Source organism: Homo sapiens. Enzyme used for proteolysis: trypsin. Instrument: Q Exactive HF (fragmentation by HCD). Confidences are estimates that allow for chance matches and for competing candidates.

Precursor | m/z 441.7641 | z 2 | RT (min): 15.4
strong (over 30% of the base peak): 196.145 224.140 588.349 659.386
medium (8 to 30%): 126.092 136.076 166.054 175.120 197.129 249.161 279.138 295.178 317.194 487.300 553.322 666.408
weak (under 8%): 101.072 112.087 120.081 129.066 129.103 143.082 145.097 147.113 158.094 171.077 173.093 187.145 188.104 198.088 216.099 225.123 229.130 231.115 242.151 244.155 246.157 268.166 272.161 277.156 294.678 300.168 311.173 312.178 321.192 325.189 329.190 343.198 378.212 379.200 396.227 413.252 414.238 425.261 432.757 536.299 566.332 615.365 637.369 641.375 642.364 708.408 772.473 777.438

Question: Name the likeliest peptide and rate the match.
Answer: LQLNPAAR - good / QLLNPAAR - speculative
The order of two neighbouring residues is in doubt.

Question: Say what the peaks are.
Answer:
mz,ion
101.07,imm. Q
112.09,imm. R-NH3
158.09,y1-NH3
175.12,y1
224.14,b2-H2O
225.12,b2-NH3
229.13,y2-NH3
242.15,b2
246.16,y2
300.17,y3-NH3
317.19,y3
321.19,y6++
325.19,internal LNP
396.23,internal LNPA
432.76,precursor-H2O++
566.33,b5
637.37,b6
641.38,y6
708.41,b7

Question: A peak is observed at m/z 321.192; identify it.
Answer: The ion at m/z 321.192 is y6++, corresponding to the last 6 residues (LNPAAR), charge 2+.

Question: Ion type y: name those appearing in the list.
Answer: y1, y2, y3 and y6.

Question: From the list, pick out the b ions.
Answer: b2, b5, b6 and b7.